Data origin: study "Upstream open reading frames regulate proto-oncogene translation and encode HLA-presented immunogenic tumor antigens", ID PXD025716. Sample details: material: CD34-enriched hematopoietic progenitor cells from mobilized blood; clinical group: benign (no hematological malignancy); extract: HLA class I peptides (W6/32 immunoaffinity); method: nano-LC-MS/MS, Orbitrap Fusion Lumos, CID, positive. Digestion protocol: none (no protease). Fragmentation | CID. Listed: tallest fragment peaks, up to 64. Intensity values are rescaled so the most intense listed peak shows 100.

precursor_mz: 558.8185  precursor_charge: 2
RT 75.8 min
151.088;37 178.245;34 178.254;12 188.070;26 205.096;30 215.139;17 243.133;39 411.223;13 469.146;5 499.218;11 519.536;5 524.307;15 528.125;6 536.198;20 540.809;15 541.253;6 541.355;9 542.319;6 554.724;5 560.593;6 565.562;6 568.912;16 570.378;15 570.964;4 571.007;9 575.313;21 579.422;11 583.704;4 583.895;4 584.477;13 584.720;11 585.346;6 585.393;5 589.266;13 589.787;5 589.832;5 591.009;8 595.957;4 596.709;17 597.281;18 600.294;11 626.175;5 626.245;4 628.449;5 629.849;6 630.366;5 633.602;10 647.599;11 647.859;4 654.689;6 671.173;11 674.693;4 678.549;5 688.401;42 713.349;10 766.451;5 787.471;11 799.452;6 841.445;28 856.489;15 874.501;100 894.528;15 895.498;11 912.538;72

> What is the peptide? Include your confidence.
IESVIKELW
Confidence: 0.99
Next best: none found

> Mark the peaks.
m/z 205.10: y(1)+
m/z 215.14: a(2)+
m/z 243.13: b(2)+
m/z 411.22: b(4)-H2O+
m/z 524.31: b(5)-H2O+
m/z 542.32: b(5)+
m/z 575.31: y(4)+
m/z 688.40: y(5)+
m/z 787.47: y(6)+
m/z 799.45: b(7)+
m/z 856.49: y(7)-H2O+
m/z 874.50: y(7)+
m/z 894.53: b(8)-H2O+
m/z 912.54: b(8)+

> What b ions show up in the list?
b2, b5, b7 and b8.

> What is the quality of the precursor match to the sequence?
The mass error is -0.2 ppm, as the calculated m/z is 558.8186.

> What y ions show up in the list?
y1, y4, y5, y6 and y7.